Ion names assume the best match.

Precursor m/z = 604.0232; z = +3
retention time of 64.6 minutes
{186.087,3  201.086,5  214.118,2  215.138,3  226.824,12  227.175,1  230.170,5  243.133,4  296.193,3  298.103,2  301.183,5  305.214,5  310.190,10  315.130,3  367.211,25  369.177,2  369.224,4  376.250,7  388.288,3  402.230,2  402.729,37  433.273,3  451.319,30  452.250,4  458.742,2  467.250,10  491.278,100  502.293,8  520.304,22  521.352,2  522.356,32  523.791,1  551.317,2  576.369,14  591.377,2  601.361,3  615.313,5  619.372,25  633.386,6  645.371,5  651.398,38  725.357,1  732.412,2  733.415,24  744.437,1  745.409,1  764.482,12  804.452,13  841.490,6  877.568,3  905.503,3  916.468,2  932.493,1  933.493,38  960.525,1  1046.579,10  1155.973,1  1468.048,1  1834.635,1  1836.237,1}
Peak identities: y1+ +K[+304.2071] 451.319, y2+ +A 522.356, y3+ +E 651.398, y4+ +I 764.482, y5+ +L 877.568, b1+ +[+304.2071]-A 376.250, b2+ +G 433.273, b3+ +S 520.304, b4+ +V 619.372, b5+ +N 733.415, b6+ +A 804.452, b7+ +E 933.493, b8+ +L 1046.579, y3-H2O+ 633.386, b3-H2O+ 502.293, b4-H2O+ 601.361, b7-NH3+ 916.468, a4+ 591.377, a7+ 905.503, int(NA) 186.087, int(AE) 201.086, int(VN) 214.118, int(EL-CO) 215.138, int(LI) 227.175, int(EL) 243.133, int(NAE) 315.130, cleaved tag 305.214
Proposed sequence: [+304.2071]-AGSVNAELIEAK[+304.2071]
P(correct): 99%
Modifications: a TMTpro tag on the N-terminus and a TMTpro tag on K12; Error: -0.8 ppm; Explained intensity: 53%; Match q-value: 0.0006; Species: Bdellovibrio bacteriovorus; Observed mass: 1809.048 Da; Order not fixed by the main ion series: none

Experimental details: Origin (species): Bdellovibrio bacteriovorus HD100. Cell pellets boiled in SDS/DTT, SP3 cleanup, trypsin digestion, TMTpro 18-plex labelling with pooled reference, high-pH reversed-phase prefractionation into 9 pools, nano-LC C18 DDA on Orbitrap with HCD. Experimental condition: strain: HD100 and K-12 MG1655; material: cell pellet; genotype: wild type; medium: Ca/HEPES buffer. Protein digestion was performed with trypsin. The measurements were made on Orbitrap Fusion Lumos.